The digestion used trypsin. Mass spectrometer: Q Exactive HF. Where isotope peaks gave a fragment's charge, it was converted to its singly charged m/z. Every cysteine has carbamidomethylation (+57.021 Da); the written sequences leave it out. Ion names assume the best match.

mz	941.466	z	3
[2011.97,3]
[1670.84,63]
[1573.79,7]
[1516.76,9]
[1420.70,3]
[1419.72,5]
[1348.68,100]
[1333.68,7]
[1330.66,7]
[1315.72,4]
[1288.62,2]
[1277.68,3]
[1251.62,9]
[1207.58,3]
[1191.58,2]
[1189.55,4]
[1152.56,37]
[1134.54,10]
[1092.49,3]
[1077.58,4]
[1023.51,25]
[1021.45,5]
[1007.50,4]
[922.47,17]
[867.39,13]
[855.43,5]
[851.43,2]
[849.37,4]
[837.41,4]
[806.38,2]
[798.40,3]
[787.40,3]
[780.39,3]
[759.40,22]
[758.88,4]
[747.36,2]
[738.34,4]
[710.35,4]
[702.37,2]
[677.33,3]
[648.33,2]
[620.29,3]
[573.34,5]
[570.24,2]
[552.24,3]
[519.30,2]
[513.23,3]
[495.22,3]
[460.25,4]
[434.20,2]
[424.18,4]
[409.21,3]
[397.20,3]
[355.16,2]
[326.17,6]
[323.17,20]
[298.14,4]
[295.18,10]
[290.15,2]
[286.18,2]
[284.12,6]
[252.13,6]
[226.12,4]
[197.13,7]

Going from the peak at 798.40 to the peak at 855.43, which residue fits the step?
The gap comes to 57.03. The residue that fits is glycine (G), residue mass 57.02.

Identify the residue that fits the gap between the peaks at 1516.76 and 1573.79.
The gap is 57.03, which matches glycine (G), residue mass 57.02.

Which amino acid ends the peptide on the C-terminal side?
R = arginine.

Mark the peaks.
290.15: y2 +DR | 460.25: y4 +AV | 573.34: y5 +L | 759.40: y7 +GE | 922.47: y8 +Y | 1251.62: y11 +VET | 1348.68: y12 +P | 1419.72: y13 +A | 710.35: y13++ | 1516.76: y14 +P | 758.88: y14++ | 1573.79: y15 +G | 787.40: y15++ | 286.18: b3 +TAL | 798.40: b9 | 855.43: b10 +G | 1023.51: b12 +PA | 1152.56: b13 +E | 1670.84: b19 | 1330.66: y12-H2O | 780.39: b9-H2O | 837.41: b10-H2O | 1134.54: b13-H2O | 1288.62: b15-H2O | 197.13: int. PV | 226.12: int. AGP | 252.13: int. PGP | 284.12: int. PAD | 298.14: int. PAE | 323.17: int. PGPA | 326.17: int. PVE | 355.16: int. GPAE | 513.23: int. PADGTA | 519.30: int. PGPAPV

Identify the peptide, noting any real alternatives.
TALPADGTAGPAEPGPAPVETYGELAVDR
How sure: 99%

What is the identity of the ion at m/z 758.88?
It is y14++ at m/z 758.88: the last 14 residues (PAPVETYGELAVDR), charge 2+.

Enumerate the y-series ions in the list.
y2, y4, y5, y7, y8, y11, y12, y13, y14 and y15.